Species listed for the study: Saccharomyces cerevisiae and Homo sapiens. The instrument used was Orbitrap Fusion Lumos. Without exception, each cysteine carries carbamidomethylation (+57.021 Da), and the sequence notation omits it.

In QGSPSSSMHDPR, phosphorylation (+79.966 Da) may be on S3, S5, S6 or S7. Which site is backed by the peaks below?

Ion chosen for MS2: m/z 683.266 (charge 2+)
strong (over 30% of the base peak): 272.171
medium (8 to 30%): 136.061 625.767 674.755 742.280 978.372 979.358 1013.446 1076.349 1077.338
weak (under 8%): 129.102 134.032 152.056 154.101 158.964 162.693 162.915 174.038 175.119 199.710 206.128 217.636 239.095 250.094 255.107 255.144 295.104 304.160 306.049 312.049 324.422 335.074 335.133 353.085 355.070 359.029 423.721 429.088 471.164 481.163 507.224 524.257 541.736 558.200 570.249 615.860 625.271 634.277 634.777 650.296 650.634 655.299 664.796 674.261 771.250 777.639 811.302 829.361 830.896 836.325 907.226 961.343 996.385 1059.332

The site turns out to be S3: QGS[+79.9663]PSSSMHDPR. The signal assigned to b3+ at 353.085 and y9+ at 1013.446 is compatible with S3 and not with S5. Evidence: b3+ at 353.085, y7+ at 829.361 and y9+ at 1013.446. Fits S3. Does not fit S6. Take b3+ at 353.085, y7+ at 829.361 and y9+ at 1013.446: this evidence fits S3 and not S7.

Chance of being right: 99%
Fragment matches: 272.17 is y2+; 1077.34 is b10-NH3+; 1076.35 is b10-H2O+; 674.76 is prec-NH3++; 1013.45 is y9+; 674.26 is prec-H2O++; 996.39 is b10-H3PO4+; 634.78 is prec-H3PO4++ iso1; 175.12 is y1+; 634.28 is prec-H3PO4++; 829.36 is y7+; 541.74 is y10-H3PO4++; 335.07 is b3-H2O+; 507.22 is y9++; 353.09 is b3+; 570.25 is y11-H3PO4++; 524.26 is y4+; 471.16 is internal SMHD; 655.30 is y5+; 255.14 is y2-NH3+; 255.11 is b3-H3PO4+; 481.16 is b9-H2O++